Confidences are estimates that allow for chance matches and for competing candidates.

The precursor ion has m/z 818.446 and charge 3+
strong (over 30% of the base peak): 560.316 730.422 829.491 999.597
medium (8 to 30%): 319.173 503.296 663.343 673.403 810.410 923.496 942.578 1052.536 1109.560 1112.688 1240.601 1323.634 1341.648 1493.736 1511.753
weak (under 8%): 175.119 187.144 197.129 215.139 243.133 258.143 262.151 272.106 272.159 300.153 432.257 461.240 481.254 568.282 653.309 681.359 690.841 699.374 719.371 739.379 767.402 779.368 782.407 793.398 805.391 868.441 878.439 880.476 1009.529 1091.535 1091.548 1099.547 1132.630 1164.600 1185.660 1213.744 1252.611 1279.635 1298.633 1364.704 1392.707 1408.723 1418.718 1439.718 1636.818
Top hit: ATHK[+43.0058]SIELEGMTLGLVGLGAIGSR (prob. 90%)
PTMs: carbamylation on K4; Theoretical neutral mass: 2452.3108 Da; Share of listed intensity explained: 80%; Bonds covered: 19 of 23; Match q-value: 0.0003; Protein's organism: Enterobacter cloacae; Stretches of unproven order: A1-K4, I6-E7
Fragment assignments:
y1 175.119
internal TL-CO 187.144
internal TL-H2O 197.129
internal TL 215.139
internal IE 243.133
internal IGS 258.143
y2 262.151
internal TLG 272.159
internal LEG 300.153
y3 319.173
y4 432.257
b4 481.254
y5 503.296
y6 560.316
b5 568.282
y7 673.403
y8 730.422
b7 810.410
y9 829.491
b8 923.496
y10 942.578
y11 999.597
b9 1052.536
b10-H2O 1091.548
b10 1109.560
y12 1112.688
b11 1240.601
b12-H2O 1323.634
b12 1341.648
b14-H2O 1493.736
b14 1511.753

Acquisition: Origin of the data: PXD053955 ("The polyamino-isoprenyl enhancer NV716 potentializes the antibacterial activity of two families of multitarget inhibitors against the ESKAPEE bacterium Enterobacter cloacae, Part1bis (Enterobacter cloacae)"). This sample is of Enterobacter cloacae origin. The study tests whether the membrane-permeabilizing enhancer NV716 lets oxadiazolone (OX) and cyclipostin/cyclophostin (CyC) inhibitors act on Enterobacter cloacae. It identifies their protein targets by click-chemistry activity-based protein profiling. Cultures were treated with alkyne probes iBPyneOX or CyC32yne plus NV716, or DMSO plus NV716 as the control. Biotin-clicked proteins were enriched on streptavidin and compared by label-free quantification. Sample details: strain: ATCC 23355; material: cell lysate; extract: streptavidin enrichment of click-labelled proteins. The proteins were cleaved with trypsin. The spectra were recorded on Q Exactive Plus. Processing: isotope clusters collapsed and converted to charge 1; other peaks left as measured.